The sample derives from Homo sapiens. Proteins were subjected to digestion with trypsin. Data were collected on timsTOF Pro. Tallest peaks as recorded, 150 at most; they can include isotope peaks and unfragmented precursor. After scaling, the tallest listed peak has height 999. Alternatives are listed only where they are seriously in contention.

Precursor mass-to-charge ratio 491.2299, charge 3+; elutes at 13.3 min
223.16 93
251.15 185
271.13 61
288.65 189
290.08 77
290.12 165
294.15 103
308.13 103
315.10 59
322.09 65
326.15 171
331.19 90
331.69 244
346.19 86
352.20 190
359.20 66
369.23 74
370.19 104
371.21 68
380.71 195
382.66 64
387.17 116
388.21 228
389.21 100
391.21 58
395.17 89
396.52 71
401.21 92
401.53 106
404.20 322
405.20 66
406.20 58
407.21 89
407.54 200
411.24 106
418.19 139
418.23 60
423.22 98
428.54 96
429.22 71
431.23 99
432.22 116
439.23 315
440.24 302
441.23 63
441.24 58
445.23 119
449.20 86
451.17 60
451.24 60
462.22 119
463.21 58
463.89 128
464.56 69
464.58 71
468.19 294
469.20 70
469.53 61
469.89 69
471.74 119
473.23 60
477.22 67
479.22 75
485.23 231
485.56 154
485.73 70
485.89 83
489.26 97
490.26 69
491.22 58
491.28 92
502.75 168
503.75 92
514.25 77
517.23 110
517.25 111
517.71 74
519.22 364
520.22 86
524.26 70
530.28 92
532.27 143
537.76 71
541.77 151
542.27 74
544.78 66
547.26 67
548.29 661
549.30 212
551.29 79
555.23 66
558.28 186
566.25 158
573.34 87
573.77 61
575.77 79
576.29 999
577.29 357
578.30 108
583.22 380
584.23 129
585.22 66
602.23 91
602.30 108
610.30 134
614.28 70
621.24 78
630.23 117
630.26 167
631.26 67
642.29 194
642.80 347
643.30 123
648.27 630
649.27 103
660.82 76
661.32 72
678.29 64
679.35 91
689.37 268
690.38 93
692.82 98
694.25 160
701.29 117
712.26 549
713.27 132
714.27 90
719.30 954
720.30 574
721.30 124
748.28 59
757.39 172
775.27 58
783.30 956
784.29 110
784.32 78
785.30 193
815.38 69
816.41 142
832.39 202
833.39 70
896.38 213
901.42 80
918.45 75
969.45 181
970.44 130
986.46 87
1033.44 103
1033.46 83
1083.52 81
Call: STHLHLAEDC(pam)M(ox)K (secure, 99%)
Modifications: propionamide on C10 and oxidation on M11 | Elemental formula: C60H98N18O21S2 | Mass error: +5.7 ppm | Backbone bonds with an ion: 10 of 11 | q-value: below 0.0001 | From protein: Syntaxin-binding protein 1 (STXBP1, P61764) | Location: 345-356 | Organism: Homo sapiens | Measured neutral mass: 1470.668 Da | Peptide ends: one end was not made by the enzyme
Assignments: 288.65 is b5^2, 294.15 is y2, 308.13 is b3-H2O, 326.15 is b3, 352.20 is internal THL, 380.71 is b7^2, 404.20 is y3-CH4SO, 405.20 is y3-CH4SO isotope, 411.24 is a4, 439.23 is b4, 445.23 is b8^2, 451.17 is y3-NH3, 462.22 is y11^3, 468.19 is y3, 469.20 is y3 isotope, 469.89 is p-CH4SO^3, 485.23 is p-H2O^3, 485.56 is p-H2O^3 isotope, 489.26 is internal THLH, 502.75 is b9^2, 517.23 is y8^2, 519.22 is y4-CH4SO, 541.77 is y9-CH4SO^2, 542.27 is y9-CH4SO^2 isotope, 548.29 is a5, 549.30 is a5 isotope, 558.28 is b5-H2O, 573.77 is y9^2, 576.29 is b5, 577.29 is b5 isotope, 578.30 is b5 2nd isotope, 583.22 is y4, 584.23 is y4 isotope, 610.30 is y10-CH4SO^2, 642.29 is y10^2, 648.27 is y5-CH4SO, 649.27 is y5-CH4SO isotope, 660.82 is y11-CH4SO^2, 689.37 is b6, 690.38 is b6 isotope, 692.82 is y11^2, 694.25 is y5-H2O, 712.26 is y5, 713.27 is y5 isotope, 719.30 is y6-CH4SO, 720.30 is y6-CH4SO isotope, 721.30 is y6-CH4SO 2nd isotope, 783.30 is y6, 832.39 is y7-CH4SO, 833.39 is y7-CH4SO isotope, 896.38 is y7, 969.45 is y8-CH4SO, 986.46 is b9-H2O, 1033.44 is y8